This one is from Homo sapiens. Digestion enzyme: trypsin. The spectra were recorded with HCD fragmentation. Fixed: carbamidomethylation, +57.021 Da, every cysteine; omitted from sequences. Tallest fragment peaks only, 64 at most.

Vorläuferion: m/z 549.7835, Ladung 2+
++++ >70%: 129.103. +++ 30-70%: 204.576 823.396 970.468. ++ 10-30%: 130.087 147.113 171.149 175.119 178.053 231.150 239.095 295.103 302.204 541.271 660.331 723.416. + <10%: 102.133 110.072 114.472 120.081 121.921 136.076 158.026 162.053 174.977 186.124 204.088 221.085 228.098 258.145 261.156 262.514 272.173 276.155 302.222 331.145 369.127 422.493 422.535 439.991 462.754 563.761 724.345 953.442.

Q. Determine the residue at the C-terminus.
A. K, that is, lysine.

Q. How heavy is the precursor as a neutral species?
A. 1097.552 Da, the result of (m/z minus 1.00728) times 2.

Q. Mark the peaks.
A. [(147.113, "y1 +K"), (276.155, "y2 +E"), (660.331, "y6"), (970.468, "y8 +FY"), (724.345, "b6"), (823.396, "b7 +V"), (129.103, "y1-H2O"), (130.087, "y1-NH3"), (258.145, "y2-H2O"), (953.442, "y8-NH3"), (541.271, "precursor-NH3²⁺"), (120.081, "imm F"), (136.076, "imm Y")]

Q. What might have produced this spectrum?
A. KFYGNNVEK, probability 99%

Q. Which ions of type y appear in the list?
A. y1, y2, y6 and y8.

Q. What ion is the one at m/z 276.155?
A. m/z 276.155 corresponds to y2, i.e. the last 2 residues (EK), charge 1+.

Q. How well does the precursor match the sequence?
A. Calc. m/z 549.7826, error +1.7 ppm.